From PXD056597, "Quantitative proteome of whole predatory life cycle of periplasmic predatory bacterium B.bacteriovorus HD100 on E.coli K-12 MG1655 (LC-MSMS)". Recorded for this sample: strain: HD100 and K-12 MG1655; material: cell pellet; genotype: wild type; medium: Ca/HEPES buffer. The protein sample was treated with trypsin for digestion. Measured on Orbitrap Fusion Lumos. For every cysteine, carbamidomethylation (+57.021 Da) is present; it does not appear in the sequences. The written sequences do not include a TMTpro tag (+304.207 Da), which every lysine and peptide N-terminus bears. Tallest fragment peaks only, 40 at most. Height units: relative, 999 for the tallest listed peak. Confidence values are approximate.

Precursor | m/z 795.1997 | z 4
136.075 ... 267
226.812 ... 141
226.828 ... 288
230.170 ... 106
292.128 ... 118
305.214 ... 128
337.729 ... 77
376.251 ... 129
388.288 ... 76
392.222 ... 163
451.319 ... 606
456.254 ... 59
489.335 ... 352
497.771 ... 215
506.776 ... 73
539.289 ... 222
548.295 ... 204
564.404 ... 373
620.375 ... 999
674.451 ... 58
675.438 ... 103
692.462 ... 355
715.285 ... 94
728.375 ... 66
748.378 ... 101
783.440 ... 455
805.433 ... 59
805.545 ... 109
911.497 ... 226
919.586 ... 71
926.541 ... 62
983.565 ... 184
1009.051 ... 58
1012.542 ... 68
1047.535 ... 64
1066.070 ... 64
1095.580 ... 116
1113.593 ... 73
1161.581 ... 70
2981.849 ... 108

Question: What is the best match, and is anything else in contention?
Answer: ALMYQTTVNEEKNQNIQLK
P(correct): 0.99

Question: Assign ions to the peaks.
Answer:
m/z 451.319: y1 +K
m/z 564.404: y2 +L
m/z 692.462: y3 +Q
m/z 805.545: y4 +I
m/z 919.586: y5 +N
m/z 926.541: y10²⁺
m/z 983.565: y11²⁺ +N
m/z 376.251: b1 +A
m/z 489.335: b2 +L
m/z 620.375: b3 +M
m/z 783.440: b4 +Y
m/z 911.497: b5 +Q
m/z 1012.542: b6 +T
m/z 1113.593: b7 +T
m/z 1009.051: b12²⁺
m/z 1066.070: b13²⁺ +N
m/z 674.451: y3-H2O
m/z 675.438: y3-NH3
m/z 1095.580: b7-H2O
m/z 292.128: internal-YQ
m/z 805.433: internal-NEEK
m/z 136.075: imm Y
m/z 305.214: intact tag

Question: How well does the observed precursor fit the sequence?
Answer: Calculation gives m/z 795.1994, hence an error of +0.4 ppm.

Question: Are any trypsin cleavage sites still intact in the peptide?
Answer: Yes, 1: after K12.

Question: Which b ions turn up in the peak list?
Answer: b1, b2, b3, b4, b5, b6, b7, b12 and b13.